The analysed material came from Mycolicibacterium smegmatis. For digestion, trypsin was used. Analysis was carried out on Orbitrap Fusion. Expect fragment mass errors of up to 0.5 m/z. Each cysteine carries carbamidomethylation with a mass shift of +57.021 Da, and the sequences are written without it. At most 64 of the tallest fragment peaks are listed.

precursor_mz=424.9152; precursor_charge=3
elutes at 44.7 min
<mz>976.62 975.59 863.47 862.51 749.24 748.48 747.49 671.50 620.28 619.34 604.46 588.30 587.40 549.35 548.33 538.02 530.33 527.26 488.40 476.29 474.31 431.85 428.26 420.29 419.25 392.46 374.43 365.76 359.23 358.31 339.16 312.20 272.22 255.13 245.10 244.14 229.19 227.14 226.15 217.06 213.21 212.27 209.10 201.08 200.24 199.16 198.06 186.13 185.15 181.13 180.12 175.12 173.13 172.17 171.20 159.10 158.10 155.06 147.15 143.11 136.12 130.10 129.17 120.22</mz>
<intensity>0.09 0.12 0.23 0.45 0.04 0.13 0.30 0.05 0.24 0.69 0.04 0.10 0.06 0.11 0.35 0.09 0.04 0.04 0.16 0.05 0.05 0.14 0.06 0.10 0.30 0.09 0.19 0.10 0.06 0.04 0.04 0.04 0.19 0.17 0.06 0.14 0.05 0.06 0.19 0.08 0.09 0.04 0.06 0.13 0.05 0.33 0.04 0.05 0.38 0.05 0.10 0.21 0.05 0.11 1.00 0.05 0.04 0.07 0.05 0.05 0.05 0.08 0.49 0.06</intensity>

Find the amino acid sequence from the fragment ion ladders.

From precursor m/z 424.9152 and charge 3+, the neutral mass comes to 1271.724 Da.

y-ion ladder, read starting at the C-terminus, from H2O plus a proton (19.018):
y1 175.12: +156.10 = R
y2 272.22: +97.10 = P
y3 419.25: +147.03 = F
y4 548.33: +129.08 = E
y5 619.34: +71.01 = A
y6 747.49: +128.15 = K/Q
y7 862.51: +115.02 = D
y8 975.59: +113.08 = L/I
Subtracting the last y ion from MH+: 297.14 = possibly C(+57.02) + H

Reading, N- to C-terminus: <gap 297.14>LD(K/Q)AEFPR (unresolved stretches are given as masses). Read L as L or I.

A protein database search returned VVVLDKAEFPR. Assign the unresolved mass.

297.14: VVV, 297.205 by calculation
Total: 1271.724 Da calculated, 1271.724 Da from the precursor.

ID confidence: 99%
Identified fragments:
120.22,imm F
158.10,y1-17
171.20,a2
175.12,y1
199.16,b2
272.22,y2
374.43,y6^2+
419.25,y3
420.29,y3 isotope
431.85,y7^2+
488.40,y8^2+
530.33,y4-18
538.02,y9^2+
548.33,y4
549.35,y4 isotope
587.40,y10^2+
619.34,y5
620.28,y5 isotope
747.49,y6
748.48,y6 isotope
862.51,y7
863.47,y7 isotope
975.59,y8
976.62,y8 isotope